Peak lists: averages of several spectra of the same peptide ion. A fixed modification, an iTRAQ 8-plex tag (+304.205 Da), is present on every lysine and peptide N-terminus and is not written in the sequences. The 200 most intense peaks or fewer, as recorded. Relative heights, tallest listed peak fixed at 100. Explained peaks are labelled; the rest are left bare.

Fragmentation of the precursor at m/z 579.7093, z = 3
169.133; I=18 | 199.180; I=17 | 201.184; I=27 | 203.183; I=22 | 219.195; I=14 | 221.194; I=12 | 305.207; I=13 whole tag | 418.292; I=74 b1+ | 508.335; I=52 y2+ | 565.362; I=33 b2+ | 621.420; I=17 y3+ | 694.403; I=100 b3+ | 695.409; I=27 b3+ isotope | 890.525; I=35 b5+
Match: IFEPVLLLGK, 0.99
PTMs: only the fixed ones | Chemical formula: C70[13C]14H141N17[15N]2O19 | Calculated monoisotopic mass: 1736.1062 Da | Backbone bonds with an ion: 6 of 9

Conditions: Source organism: Arabidopsis thaliana. Fragmented using HCD.